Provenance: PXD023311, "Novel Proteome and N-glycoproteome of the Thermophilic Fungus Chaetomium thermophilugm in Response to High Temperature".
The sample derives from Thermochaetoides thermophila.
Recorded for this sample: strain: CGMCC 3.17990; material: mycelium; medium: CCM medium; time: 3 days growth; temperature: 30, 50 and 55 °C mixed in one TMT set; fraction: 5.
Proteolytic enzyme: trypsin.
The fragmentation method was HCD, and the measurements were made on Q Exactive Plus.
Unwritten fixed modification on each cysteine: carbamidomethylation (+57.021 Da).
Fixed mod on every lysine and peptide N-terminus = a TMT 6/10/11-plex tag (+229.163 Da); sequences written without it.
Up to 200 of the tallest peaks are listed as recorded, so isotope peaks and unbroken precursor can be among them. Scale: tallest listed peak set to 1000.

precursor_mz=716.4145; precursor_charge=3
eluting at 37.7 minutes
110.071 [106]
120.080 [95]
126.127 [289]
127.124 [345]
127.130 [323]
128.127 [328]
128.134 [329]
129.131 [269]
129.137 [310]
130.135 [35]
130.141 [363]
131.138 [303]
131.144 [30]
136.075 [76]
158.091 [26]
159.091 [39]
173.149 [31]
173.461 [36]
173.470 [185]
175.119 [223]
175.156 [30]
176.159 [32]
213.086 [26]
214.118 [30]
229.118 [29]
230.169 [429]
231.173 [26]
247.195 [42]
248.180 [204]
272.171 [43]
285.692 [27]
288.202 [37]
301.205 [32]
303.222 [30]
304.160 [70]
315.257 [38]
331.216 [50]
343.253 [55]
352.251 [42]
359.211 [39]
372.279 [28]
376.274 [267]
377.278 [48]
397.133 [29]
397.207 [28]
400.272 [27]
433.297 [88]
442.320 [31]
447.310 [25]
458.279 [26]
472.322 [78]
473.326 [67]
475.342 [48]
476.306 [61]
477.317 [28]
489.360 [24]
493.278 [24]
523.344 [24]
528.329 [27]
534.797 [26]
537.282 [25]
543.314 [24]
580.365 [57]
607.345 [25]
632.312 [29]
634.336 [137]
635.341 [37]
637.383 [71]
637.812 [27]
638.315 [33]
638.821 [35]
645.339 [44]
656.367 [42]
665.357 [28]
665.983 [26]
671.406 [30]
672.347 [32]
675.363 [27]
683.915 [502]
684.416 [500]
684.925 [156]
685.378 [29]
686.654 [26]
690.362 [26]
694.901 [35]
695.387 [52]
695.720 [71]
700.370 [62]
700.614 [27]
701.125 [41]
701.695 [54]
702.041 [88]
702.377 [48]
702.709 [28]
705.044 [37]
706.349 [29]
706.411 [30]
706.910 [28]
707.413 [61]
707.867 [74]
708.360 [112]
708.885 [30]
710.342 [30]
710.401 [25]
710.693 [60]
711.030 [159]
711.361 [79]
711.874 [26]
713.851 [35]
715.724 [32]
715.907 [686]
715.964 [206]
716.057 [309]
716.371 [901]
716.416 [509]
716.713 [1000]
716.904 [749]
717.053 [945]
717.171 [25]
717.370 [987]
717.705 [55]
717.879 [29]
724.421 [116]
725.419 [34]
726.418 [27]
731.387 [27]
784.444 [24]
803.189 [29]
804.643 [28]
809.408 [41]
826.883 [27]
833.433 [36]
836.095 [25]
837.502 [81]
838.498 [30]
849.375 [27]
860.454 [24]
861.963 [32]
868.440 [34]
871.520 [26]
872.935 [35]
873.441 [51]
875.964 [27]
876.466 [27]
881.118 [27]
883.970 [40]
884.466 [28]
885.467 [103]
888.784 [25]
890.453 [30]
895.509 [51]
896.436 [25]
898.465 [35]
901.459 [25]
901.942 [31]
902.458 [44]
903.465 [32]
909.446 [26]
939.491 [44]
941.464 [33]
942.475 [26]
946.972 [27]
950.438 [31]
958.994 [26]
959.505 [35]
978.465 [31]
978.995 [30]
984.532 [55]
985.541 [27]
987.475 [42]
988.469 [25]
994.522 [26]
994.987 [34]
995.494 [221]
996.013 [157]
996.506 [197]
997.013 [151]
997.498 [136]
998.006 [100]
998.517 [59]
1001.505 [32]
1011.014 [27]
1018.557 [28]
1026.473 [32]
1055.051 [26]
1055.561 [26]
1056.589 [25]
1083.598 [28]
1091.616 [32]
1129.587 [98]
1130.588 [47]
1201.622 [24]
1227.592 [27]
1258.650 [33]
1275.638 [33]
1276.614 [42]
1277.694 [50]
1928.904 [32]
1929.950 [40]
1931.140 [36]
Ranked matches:
* EAGFPPGVVNIISGFGK, almost certain, 99%
Modifications: only the fixed ones; Precursor error: +1.1 ppm; Explained intensity: 28%; Bonds covered: 12 of 16; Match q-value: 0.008; Taxon: Chaetomium thermophilum
Explained peaks:
mz,ion
716.416,prec(3+)
230.169,whole tag
130.141,reporter
127.124,reporter
128.134,reporter
128.127,reporter
127.130,reporter
129.137,reporter
131.138,reporter
126.127,reporter
129.131,reporter
376.274,y1
634.336,b4
724.421,y5
885.467,b7
120.080,immonium F
433.297,y2
837.502,y6
637.383,y4
580.365,y3
984.532,b8
331.216,a1
377.278,y1 M+1
359.211,b1
635.341,b4 M+1
130.135,reporter
725.419,y5 M+1
838.498,y6 M+1
706.411,y5-H2O
131.144,reporter
1083.598,b9
731.387,b5
985.541,b8 M+1
726.418,y5 M+2
231.173,whole tag M+1
710.401,prec-H2O(3+)